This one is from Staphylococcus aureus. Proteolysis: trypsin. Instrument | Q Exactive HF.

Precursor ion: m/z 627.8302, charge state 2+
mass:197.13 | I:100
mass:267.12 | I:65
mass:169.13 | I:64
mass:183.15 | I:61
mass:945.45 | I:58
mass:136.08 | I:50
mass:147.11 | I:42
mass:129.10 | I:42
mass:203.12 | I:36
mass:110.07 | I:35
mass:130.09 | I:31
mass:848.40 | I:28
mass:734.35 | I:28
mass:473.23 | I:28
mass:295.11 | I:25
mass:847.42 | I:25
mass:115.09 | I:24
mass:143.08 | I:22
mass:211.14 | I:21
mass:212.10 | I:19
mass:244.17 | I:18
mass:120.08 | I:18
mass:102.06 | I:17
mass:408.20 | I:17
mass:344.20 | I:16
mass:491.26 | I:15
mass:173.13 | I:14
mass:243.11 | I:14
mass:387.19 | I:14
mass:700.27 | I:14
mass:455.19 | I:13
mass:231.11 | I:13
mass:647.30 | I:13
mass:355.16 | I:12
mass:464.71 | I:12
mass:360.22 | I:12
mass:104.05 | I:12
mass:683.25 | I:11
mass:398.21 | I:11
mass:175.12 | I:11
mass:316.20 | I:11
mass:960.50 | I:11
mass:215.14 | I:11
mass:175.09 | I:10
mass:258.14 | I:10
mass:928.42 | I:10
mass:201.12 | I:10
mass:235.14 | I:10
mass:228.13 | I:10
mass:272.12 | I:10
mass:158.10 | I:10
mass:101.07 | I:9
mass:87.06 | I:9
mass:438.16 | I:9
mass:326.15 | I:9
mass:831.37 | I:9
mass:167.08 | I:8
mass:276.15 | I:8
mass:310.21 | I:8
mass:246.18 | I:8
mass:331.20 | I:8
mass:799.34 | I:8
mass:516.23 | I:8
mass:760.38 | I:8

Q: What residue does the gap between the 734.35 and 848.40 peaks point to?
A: That is a gap of 114.05, so it matches asparagine (N) (residue mass 114.04).

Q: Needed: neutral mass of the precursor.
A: The neutral mass is 1253.646 Da, from (m/z − 1.00728) × 2.

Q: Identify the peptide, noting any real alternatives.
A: VPLPNGGEMNVK
Probability: 99%

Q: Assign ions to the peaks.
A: {"197.13": "b2", "169.13": "a2", "945.45": "y9", "147.11": "y1", "129.10": "y1-18", "130.09": "y1-17", "848.40": "y8", "734.35": "y7", "473.23": "y9^2", "102.06": "Imm-E", "491.26": "y4", "455.19": "internal PNGGE", "464.71": "y9-17^2", "360.22": "y3", "104.05": "Imm-M", "928.42": "y9-17", "87.06": "Imm-N", "326.15": "internal PNGG", "831.37": "y8-17", "310.21": "b3", "246.18": "y2"}

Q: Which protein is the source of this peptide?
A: Transcription elongation factor GreA (greA, P64283), residues 142 to 153.

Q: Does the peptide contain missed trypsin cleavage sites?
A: No site was missed.